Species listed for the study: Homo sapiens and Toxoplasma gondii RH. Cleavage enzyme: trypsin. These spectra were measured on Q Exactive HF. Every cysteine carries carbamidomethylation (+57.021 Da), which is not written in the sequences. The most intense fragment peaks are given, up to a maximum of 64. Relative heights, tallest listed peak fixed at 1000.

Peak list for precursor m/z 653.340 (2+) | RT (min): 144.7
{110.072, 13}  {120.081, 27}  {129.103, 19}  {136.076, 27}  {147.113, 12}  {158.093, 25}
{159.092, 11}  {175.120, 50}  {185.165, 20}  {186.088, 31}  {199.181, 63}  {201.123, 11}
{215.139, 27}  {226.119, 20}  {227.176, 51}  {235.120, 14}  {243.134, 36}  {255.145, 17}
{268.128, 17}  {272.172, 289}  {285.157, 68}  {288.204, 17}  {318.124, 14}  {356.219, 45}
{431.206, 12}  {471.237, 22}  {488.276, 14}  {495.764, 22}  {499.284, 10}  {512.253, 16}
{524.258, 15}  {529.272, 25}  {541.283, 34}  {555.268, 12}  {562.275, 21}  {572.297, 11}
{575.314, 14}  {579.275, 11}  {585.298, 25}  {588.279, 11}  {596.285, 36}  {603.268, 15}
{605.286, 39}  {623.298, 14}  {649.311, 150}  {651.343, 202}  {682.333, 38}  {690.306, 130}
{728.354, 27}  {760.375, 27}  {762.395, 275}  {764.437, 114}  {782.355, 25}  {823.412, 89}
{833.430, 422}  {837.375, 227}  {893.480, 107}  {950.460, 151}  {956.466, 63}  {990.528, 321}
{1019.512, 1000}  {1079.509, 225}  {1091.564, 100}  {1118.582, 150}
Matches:
1) LLELFSSEDPR (prob. 99%)
Modified residues: none
Molecular formula: C58H92N14O20
Intensity explained: 25%
Residues whose order the peaks leave open: S6-D9
Fragment annotation:
| m/z | ion |
|---|---|
| 272.172 | y2 |
| 837.375 | y7 |
| 1079.509 | y9 |
| 950.460 | y8 |
| 690.306 | y6 |
| 199.181 | a2 |
| 227.176 | b2 |
| 175.120 | y1 |
| 356.219 | b3 |
| 120.081 | imm. F |
| 158.093 | y1-NH3 |
| 255.145 | y2-NH3 |
| 588.279 | y10-NH3++ |
Another precursor seems to contribute: VLTPELYAELR/2 at m/z 652.37, with y2 288.204, y5 651.343, y6 764.437, y7 893.480, y8 990.528